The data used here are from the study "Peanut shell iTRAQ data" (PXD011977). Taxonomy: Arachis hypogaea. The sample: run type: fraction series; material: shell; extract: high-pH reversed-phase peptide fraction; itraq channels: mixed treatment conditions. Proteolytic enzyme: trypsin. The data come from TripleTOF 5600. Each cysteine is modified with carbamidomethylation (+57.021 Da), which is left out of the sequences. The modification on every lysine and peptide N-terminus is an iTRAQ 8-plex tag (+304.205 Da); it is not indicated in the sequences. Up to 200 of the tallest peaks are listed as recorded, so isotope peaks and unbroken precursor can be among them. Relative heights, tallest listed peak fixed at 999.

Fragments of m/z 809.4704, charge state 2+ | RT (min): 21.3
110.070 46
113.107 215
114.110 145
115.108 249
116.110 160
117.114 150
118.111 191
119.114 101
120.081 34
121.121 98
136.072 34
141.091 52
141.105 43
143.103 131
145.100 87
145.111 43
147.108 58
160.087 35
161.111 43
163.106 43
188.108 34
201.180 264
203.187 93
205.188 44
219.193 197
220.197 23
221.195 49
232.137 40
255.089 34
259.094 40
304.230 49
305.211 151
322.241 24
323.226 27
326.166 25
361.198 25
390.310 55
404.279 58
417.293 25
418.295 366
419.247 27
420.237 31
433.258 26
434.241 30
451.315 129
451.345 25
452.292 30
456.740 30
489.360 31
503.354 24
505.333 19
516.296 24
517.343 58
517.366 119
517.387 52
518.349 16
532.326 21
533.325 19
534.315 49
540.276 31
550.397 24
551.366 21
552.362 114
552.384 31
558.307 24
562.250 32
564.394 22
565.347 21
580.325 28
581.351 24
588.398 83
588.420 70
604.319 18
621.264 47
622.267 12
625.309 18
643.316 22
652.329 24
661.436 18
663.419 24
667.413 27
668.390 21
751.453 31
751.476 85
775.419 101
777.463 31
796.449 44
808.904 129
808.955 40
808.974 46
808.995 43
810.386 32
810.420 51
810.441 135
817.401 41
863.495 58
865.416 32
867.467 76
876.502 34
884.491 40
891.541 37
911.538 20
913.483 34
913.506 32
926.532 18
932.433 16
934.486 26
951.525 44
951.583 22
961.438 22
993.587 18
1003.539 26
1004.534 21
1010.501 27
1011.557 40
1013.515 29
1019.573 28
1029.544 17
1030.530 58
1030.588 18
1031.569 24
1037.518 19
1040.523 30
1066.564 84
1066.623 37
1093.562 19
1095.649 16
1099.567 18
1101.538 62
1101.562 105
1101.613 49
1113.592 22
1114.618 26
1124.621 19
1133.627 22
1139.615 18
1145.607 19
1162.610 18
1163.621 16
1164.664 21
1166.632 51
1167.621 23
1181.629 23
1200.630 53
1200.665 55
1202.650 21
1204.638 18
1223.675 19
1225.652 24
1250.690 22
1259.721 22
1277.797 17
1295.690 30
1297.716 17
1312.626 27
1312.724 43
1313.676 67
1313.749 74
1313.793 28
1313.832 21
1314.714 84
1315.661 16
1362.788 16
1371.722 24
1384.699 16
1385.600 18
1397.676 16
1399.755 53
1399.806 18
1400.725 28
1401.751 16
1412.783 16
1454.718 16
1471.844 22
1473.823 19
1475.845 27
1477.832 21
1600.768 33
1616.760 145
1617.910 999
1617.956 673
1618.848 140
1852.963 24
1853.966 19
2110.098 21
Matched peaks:
  451.315 y1
  552.362 y2
  867.467 y5
  434.241 y5^2+
  1030.530 y6
  1101.562 y7
  1200.630 y8
  418.295 b1
  517.366 b2
  588.398 b3
  751.453 b4
  951.525 b6
  1066.564 b7
  1013.515 y6-17
  489.360 a2
  1617.910 prec
  305.211 cleaved tag
  113.107 reporter ion
  114.110 reporter ion
  115.108 reporter ion
  116.110 reporter ion
  117.114 reporter ion
  118.111 reporter ion
  119.114 reporter ion
  121.121 reporter ion
First choice: LVAYAEDTK 99%
Modified residues: only the fixed ones; Chemical formula: C59[13C]14H120N16[15N]2O22; Precursor error: +1.7 ppm; Share of listed intensity explained: 36%; Backbone bonds with an ion: 7 of 8; Observed mass: 1616.926 Da